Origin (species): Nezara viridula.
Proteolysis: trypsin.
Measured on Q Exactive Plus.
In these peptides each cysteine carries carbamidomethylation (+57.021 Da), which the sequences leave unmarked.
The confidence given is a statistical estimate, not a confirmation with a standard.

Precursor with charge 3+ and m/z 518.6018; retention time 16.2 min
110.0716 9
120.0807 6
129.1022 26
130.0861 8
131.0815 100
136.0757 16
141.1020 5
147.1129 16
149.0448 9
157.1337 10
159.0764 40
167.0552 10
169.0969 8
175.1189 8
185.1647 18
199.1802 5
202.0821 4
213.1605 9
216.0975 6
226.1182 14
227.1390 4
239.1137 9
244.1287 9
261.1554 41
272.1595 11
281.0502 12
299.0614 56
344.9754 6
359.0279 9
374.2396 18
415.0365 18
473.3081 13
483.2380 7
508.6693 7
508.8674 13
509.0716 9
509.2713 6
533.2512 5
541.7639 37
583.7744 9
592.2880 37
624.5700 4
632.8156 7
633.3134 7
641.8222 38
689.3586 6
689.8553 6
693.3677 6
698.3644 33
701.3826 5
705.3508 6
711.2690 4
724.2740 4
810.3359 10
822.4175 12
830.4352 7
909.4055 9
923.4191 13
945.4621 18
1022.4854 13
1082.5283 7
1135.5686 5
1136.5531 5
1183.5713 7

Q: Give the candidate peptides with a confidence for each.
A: SAIVTHDNNEVINK [0.99]

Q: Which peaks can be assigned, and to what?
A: {"y2++": 131.08, "y2": 261.16, "b2": 159.08, "y11++": 641.82, "y9++": 541.76, "y10++": 592.29, "y12++": 698.36, "y1-H2O": 129.10, "internal IV-CO": 185.16, "y3": 374.24, "y8": 945.46, "y1": 147.11, "y4": 473.31, "b3": 272.16, "internal IV": 213.16, "internal TH": 239.11, "Imm-H": 110.07, "y10-NH3++": 583.77, "y2-NH3": 244.13, "y1-NH3": 130.09, "y7": 830.44, "y11-NH3++": 633.31, "y10": 1183.57, "y9": 1082.53, "y11-H2O++": 632.82, "y12-NH3++": 689.86, "y12-H2O++": 689.36, "y9-NH3++": 533.25}

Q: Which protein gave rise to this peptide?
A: Pyrroline-5-carboxylate reductase (NEZAVI_LOCUS9540, A0A9P0MPR6), residues 50 to 63.

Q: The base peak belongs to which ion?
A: The annotation at m/z 131.0815 is y2++, which stands for the last 2 residues (NK), charge 2+.